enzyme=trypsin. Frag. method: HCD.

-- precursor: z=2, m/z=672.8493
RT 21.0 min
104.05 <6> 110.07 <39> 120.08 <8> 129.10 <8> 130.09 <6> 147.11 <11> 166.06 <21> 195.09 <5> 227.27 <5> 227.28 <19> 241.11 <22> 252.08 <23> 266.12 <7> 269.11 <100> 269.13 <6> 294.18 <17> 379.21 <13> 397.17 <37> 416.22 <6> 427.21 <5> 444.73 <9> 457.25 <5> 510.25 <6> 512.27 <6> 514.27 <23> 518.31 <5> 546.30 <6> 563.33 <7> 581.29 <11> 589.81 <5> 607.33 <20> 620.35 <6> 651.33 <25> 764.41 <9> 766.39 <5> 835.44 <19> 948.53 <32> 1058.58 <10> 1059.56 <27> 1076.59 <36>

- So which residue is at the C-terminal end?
  Lysine, written K.

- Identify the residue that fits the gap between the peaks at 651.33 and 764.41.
  Observed 113.08, residue mass 113.08, matched to leucine or isoleucine (L/I).

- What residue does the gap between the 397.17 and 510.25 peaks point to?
  It works out to 113.08, which fits leucine or isoleucine (L/I) (residue mass 113.08).

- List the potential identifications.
    MHQIALHGYFK	very high

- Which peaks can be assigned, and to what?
  104.05 immonium M | 110.07 immonium H | 120.08 immonium F | 129.10 y1-H2O | 130.09 y1-NH3 | 147.11 y1 | 195.09 internal-HG | 241.11 a2 | 266.12 internal-HQ | 269.11 b2 | 294.18 y2 | 379.21 internal-HQI | 397.17 b3 | 416.22 b7++ | 444.73 b8++ | 457.25 y3 | 510.25 b4 | 514.27 y4 | 581.29 b5 | 607.33 y10++ | 651.33 y5 | 764.41 y6 | 835.44 y7 | 948.53 y8 | 1059.56 y9-NH3 | 1076.59 y9

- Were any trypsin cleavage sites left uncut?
  Zero missed sites.